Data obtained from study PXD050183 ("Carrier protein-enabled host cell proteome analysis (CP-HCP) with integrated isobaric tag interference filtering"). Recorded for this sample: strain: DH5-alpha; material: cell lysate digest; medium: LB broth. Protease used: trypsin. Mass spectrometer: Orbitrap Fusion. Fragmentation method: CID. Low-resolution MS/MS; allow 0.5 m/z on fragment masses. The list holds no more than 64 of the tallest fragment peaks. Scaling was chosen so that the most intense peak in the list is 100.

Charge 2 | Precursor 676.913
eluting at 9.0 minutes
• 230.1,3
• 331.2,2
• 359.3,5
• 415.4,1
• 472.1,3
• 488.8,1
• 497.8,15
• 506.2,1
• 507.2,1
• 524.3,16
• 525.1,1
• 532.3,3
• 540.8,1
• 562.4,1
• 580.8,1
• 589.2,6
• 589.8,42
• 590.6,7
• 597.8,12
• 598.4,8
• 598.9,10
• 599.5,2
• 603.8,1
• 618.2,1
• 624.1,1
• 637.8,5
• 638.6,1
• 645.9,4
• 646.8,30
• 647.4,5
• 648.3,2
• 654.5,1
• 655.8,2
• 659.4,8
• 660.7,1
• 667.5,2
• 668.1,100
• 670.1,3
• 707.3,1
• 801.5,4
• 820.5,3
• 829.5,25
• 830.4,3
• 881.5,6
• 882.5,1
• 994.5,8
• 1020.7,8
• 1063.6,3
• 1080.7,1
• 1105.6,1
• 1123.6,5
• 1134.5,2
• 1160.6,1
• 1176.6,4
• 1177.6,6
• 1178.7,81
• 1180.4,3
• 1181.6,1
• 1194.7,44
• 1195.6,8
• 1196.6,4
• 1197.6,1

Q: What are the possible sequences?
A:
  [TMT6plex]-ELK[TMT6plex]PHDR (95%)

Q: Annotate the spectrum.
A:
331.2 → a_1
359.3 → b_1
497.8 → y_6^2
524.3 → y_4
525.1 → y_4+i
532.3 → b_5^2
589.8 → b_6^2
668.1 → prec-H2O^2
801.5 → a_3
829.5 → b_3
830.4 → b_3+i
881.5 → y_5
882.5 → y_5+i
994.5 → y_6
1063.6 → b_5
1178.7 → b_6

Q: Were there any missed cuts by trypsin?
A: None present.

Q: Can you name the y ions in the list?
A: y4, y5 and y6.